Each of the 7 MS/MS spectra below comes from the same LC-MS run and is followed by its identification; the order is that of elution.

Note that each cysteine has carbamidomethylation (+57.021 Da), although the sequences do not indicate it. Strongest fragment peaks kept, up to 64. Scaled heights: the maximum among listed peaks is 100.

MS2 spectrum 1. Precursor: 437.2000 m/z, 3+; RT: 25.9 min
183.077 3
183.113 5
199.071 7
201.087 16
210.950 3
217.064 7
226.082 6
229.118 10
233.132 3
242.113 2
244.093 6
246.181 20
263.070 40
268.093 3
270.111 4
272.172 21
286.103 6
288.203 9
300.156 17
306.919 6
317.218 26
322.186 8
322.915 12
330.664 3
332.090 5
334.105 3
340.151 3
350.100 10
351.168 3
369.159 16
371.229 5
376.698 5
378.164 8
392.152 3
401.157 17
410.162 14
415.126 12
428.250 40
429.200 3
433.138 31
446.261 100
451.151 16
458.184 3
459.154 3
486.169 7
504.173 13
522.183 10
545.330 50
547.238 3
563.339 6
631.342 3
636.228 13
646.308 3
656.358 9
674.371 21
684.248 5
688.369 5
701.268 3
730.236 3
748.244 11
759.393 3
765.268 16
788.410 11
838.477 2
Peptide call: M(ox)DSTANEVEAVK
Reliability: highly likely, 90%
Elemental formula: C52H88N14O23S
Matched peaks:
183.077 internal EA-H2O
199.071 b(2)-CH4SO
201.087 internal EA
226.082 internal NE-H2O
229.118 internal EV
244.093 internal NE
246.181 y(2)
263.070 b(2)
286.103 b(3)-CH4SO
300.156 internal VEA
317.218 y(3)
332.090 b(3)-H2O
350.100 b(3)
428.250 y(4)-H2O
429.200 internal EVEA
433.138 b(4)-H2O
446.261 y(4)
451.151 b(4)
504.173 b(5)-H2O
522.183 b(5)
545.330 y(5)
636.228 b(6)
656.358 y(6)-H2O
674.371 y(6)
701.268 b(7)-CH4SO
748.244 b(7)-NH3
765.268 b(7)
788.410 y(7)

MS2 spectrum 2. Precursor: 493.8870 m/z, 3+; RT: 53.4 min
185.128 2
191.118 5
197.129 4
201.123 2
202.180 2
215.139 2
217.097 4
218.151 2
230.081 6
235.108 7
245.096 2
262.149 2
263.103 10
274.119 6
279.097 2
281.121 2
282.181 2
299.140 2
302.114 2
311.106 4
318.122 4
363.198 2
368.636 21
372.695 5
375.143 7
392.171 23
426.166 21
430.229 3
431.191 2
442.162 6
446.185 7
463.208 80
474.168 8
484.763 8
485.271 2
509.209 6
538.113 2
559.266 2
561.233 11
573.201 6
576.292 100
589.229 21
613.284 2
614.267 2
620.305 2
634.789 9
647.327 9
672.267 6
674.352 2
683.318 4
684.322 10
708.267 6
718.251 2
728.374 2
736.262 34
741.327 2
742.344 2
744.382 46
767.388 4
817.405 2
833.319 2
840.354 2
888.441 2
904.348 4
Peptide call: FDYYM(ox)PAIAGCR
Reliability: almost certain, 99%
Elemental formula: C66H94N16O19S2
Matched peaks:
185.128 internal AI
235.108 a(2)
245.096 internal M(ox)P
263.103 b(2)
279.097 internal DY
282.181 internal PAI
311.106 internal YM(ox)
318.122 y(2)-NH3
372.695 y(7)++
375.143 y(3)-NH3
392.171 y(3)
426.166 b(3)
442.162 internal DYY
446.185 y(4)-NH3
463.208 y(4)
474.168 internal YYM(ox)
559.266 y(5)-NH3
561.233 a(4)
576.292 y(5)
589.229 b(4)
647.327 y(6)
672.267 b(5)-CH4SO
708.267 a(5)
718.251 b(5)-H2O
736.262 b(5)
744.382 y(7)
833.319 b(6)
840.354 b(7)-CH4SO
904.348 b(7)

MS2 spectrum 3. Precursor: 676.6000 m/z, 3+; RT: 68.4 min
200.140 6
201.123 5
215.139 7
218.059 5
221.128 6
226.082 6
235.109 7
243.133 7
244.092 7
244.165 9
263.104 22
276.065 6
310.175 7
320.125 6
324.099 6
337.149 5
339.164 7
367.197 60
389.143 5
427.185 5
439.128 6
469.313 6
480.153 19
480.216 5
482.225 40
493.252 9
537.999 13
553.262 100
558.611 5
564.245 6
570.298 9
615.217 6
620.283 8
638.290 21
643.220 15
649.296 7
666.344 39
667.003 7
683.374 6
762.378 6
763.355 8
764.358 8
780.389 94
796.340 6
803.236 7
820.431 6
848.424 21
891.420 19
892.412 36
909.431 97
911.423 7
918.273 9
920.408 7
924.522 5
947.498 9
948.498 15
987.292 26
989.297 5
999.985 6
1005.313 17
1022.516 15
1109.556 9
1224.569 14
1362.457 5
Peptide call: FDGCYCDSLENLADGYK at M+1
Reliability: highly likely, 90%
Elemental formula: C86H123N21O32S2
Matched peaks:
201.123 internal SL
215.139 internal LE-CO
218.059 internal GC
226.082 internal EN-H2O
235.109 a(2)
243.133 internal LE
244.092 internal EN
263.104 b(2)
276.065 internal CD
310.175 y(2)
320.125 b(3)
324.099 internal CY
367.197 y(3)
439.128 internal YCD
480.153 b(4)
482.225 y(4)
553.262 y(5)
643.220 b(5)
666.344 y(6)
762.378 y(7)-H2O
763.355 y(7)-NH3
764.358 y(7)-NH3 13C
780.389 y(7)
803.236 b(6)
891.420 y(8)-H2O
892.412 y(8)-NH3
909.431 y(8)
918.273 b(7)
987.292 b(8)-H2O
1005.313 b(8)
1022.516 y(9)
1109.556 y(10)
1224.569 y(11)

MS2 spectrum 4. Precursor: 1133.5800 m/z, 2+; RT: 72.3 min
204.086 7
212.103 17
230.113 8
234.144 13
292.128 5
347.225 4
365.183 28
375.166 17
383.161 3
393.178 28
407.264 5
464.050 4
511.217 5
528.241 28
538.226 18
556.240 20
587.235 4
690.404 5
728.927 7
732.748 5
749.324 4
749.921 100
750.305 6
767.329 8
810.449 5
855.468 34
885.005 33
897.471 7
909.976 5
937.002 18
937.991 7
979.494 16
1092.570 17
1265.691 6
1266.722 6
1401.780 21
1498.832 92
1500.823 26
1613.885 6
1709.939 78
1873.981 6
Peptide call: TAGYYPNPPLVLSSDETLISK at M+1
Reliability: highly likely, 90%
Elemental formula: C103H161N23O34
Matched peaks:
212.103 b(3)-H2O
230.113 b(3)
234.144 y(2)
292.128 internal AGY
347.225 y(3)
365.183 a(4)
375.166 b(4)-H2O
393.178 b(4)
407.264 internal PPLV
528.241 a(5)
538.226 b(5)-H2O
556.240 b(5)
690.404 y(6)
749.324 b(7)-H2O
749.921 y(14)++
750.305 b(7)-NH3
767.329 b(7)
855.468 y(16)++
937.002 y(17)++
979.494 y(9)
1092.570 y(10)
1401.780 y(13)
1498.832 y(14)
1709.939 y(16)

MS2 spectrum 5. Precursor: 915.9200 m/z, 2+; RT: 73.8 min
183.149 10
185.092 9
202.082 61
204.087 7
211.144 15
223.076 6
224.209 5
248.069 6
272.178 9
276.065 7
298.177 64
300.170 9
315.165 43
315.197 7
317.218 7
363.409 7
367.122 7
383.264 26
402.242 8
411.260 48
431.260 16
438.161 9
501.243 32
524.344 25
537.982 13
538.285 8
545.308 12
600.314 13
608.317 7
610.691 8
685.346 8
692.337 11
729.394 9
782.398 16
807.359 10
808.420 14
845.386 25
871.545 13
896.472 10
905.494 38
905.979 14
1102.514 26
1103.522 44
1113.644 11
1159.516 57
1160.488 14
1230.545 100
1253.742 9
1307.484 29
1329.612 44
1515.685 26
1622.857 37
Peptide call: SNIWVAGDAACFYDIK at M+1
Reliability: highly likely, 90%
Elemental formula: C83H120N20O25S
Matched peaks:
202.082 b(2)
315.165 b(3)
501.243 b(4)
538.285 y(4)
600.314 b(5)
685.346 y(5)
845.386 y(6)
1159.516 y(10)
1230.545 y(11)
1329.612 y(12)
1515.685 y(13)

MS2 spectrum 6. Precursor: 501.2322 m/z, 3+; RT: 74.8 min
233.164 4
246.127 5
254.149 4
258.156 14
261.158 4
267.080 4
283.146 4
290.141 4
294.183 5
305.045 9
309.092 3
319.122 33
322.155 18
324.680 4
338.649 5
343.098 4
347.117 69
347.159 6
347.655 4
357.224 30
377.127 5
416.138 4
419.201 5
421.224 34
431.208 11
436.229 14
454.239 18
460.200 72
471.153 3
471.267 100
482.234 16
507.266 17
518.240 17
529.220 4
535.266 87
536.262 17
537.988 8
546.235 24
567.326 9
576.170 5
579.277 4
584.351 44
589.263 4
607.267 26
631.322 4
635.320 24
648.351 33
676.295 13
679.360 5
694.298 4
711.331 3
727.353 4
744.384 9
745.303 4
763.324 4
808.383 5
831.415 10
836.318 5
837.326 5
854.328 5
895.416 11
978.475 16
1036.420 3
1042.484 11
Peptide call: CWIFSCLNVM(ox)R
Reliability: almost certain, 99%
Elemental formula: C65H100N18O17S3
Matched peaks:
233.164 internal IF-CO
258.156 y(2)-CH4SO
261.158 internal IF
319.122 a(2)
322.155 y(2)
324.680 y(5)++
347.117 b(2)
357.224 y(3)-CH4SO
421.224 y(3)
460.200 b(3)
471.267 y(4)-CH4SO
518.240 y(4)-NH3
535.266 y(4)
579.277 a(4)
584.351 y(5)-CH4SO
589.263 b(4)-H2O
607.267 b(4)
631.322 y(5)-NH3
648.351 y(5)
676.295 b(5)-H2O
694.298 b(5)
744.384 y(6)-CH4SO
808.383 y(6)
831.415 y(7)-CH4SO
836.318 b(6)-H2O
854.328 b(6)
895.416 y(7)
1042.484 y(8)

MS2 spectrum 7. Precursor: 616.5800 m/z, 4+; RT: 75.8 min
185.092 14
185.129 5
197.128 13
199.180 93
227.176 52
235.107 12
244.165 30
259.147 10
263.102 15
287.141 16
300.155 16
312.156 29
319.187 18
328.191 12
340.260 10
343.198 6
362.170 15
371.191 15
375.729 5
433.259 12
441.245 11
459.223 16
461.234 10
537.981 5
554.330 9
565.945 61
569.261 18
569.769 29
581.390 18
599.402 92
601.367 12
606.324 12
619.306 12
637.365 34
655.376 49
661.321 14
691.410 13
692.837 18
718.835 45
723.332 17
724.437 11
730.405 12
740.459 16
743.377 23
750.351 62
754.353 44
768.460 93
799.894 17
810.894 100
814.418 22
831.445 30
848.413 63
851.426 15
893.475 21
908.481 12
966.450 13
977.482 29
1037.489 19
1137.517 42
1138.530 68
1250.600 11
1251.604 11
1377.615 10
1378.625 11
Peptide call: (ac)-NGVKITLPVDFVTADKFDENAK
Reliability: almost certain, 99%
Elemental formula: C111H175N27O36
Matched peaks:
197.128 internal PV
235.107 internal DF-CO
263.102 internal DF
312.156 internal PVD
319.187 b(6)-H2O++
328.191 b(6)++
362.170 y(6)++
375.729 b(7)-H2O++
433.259 b(8)++
441.245 b(4)
459.223 internal PVDF
461.234 y(4)
554.330 b(5)
565.945 y(15)+++
569.769 y(10)++
619.306 y(11)++
637.365 b(6)-H2O
655.376 b(6)
692.837 y(12)++
723.332 y(6)
750.351 y(13)++
768.460 b(7)
799.894 y(14)++
848.413 y(15)++
851.426 y(7)
966.450 y(8)
1037.489 y(9)
1138.530 y(10)

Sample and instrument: Biological source: Homo sapiens. Digestion of the proteins employed trypsin. Fragmentation used: HCD.